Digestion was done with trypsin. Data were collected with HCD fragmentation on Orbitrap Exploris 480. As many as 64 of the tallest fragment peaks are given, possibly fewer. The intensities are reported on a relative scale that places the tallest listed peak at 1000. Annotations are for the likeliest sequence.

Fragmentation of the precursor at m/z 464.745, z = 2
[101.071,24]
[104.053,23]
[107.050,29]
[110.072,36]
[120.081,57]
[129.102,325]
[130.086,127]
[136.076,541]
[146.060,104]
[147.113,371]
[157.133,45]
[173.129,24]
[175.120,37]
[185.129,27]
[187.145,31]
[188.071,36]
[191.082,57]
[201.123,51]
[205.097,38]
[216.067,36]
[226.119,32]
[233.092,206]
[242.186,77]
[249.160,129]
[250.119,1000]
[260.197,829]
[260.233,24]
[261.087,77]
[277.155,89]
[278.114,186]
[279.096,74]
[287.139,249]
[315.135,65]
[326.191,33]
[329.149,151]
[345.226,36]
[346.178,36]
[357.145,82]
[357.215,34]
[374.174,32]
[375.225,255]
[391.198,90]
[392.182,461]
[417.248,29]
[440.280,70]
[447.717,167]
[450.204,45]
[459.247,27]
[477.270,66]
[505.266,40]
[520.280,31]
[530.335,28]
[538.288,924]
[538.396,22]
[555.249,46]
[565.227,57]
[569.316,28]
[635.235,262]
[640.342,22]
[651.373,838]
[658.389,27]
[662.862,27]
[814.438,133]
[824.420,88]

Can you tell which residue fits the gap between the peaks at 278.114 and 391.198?
Here the gap is 113.084, a match for leucine or isoleucine (L/I) with its residue mass of 113.084.

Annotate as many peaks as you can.
y1 = 147.113, y2 = 260.197, y3 = 375.225, y4 = 538.288, y5 = 651.373, y5++ = 326.191, y6 = 814.438, b2 = 278.114, b3 = 391.198, y1-H2O = 129.102, y1-NH3 = 130.086, y2-H2O = 242.186, y3-H2O = 357.215, y4-H2O = 520.280, b2-NH3 = 261.087, b3-NH3 = 374.174, a2 = 250.119, internal YL-CO = 249.160, internal YL = 277.155, internal YD = 279.096, internal LYD = 392.182, internal LYDI = 505.266, internal YLYD = 555.249, Y immonium = 136.076

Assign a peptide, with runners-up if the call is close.
NYLYDIK, 0.99

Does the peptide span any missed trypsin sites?
No.